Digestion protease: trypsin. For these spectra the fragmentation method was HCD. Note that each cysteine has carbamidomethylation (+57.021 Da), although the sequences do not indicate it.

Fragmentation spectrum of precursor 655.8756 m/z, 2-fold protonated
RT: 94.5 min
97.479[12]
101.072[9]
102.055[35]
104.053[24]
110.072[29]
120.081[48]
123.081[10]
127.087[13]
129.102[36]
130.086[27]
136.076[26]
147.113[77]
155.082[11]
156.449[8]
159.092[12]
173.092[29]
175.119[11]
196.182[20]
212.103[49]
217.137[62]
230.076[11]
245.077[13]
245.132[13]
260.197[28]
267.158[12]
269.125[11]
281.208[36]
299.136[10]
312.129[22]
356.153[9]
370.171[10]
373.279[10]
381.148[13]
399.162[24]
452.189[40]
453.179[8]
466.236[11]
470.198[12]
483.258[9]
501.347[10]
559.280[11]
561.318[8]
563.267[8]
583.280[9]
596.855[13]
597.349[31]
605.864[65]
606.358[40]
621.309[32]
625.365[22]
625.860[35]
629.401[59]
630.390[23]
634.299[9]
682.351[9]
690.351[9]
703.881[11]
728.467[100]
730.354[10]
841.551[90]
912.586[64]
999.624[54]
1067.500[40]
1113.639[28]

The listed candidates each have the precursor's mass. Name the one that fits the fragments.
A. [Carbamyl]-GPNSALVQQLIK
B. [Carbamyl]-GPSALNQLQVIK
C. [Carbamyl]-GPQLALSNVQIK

A = [Carbamyl]-GPNSALVQQLIK.

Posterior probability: 99%
Fragment assignments: 101.072 is Q immonium, 129.102 is y(1)-H2O, 130.086 is y(1)-NH3, 147.113 is y(1), 212.103 is int. PN, 260.197 is y(2), 299.136 is int. PNS, 312.129 is b(3), 370.171 is int. PNSA, 373.279 is y(3), 381.148 is b(4)-H2O, 399.162 is b(4), 452.189 is b(5)-H2O, 453.179 is b(5)-NH3, 470.198 is b(5), 483.258 is int. PNSAL, 501.347 is y(4), 583.280 is b(6), 596.855 is y(11)-H2O++, 597.349 is y(11)-NH3++, 605.864 is y(11)++, 629.401 is y(5), 682.351 is b(7), 728.467 is y(6), 841.551 is y(7), 912.586 is y(8), 999.624 is y(9)